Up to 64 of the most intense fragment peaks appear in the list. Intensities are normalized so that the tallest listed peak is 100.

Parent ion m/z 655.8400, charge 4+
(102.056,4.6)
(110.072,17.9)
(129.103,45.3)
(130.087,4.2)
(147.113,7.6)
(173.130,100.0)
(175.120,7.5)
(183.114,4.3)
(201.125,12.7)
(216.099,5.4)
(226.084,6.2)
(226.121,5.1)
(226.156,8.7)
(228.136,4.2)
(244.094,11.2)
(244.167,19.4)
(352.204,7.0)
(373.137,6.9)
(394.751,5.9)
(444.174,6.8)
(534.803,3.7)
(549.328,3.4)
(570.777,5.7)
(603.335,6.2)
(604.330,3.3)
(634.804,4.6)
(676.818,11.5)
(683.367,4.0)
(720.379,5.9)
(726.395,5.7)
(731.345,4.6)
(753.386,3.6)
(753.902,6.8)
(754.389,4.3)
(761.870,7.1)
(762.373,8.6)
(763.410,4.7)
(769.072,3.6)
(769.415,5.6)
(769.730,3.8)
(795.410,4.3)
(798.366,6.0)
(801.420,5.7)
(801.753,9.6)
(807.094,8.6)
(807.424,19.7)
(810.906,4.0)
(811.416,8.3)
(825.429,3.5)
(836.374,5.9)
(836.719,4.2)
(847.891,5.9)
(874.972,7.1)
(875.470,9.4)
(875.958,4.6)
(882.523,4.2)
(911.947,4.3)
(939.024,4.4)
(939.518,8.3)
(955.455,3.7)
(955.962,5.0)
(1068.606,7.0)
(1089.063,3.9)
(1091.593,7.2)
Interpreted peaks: 147.113 y1, 244.167 y2, 882.523 y7, 1068.606 y8, 534.803 y8²⁺, 603.335 y9²⁺, 753.902 y12²⁺, 811.416 y13²⁺, 875.470 y14²⁺, 939.518 y15²⁺, 683.367 y17³⁺, 1089.063 y18²⁺, 726.395 y18³⁺, 769.415 y19³⁺, 807.424 y20³⁺, 201.125 b2, 825.429 b21³⁺, 129.103 y1-H2O, 130.087 y1-NH3, 226.156 y2-H2O, 183.114 b2-H2O, 173.130 a2, 216.099 int NE-CO, 226.084 int NE-H2O, 226.121 int PQ, 228.136 int LN, 244.094 int NE, 373.137 int NEE, 444.174 int NEEA, 102.056 imm E, 110.072 imm H
Candidates, best first:
  SLNEEAVKKDN(deam)SVHWERPQKPK: highly likely
Molecular formula: C114H182N34O37
Calculated monoisotopic mass: 2619.3405 Da
Precursor error: -3.7 ppm
Intensity explained: 66%
Bond coverage: 13 of 21
Protein's organism: Homo sapiens
Measured neutral mass: 2619.331 Da
Order not fixed by the main ion series: S1-L2, A6-V7, N11-V13, E16-K20

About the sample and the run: Organism: Homo sapiens. Experimental condition: material: PBMC supernatant (secretome). Proteins were proteolysed with trypsin. The method of fragmentation was HCD.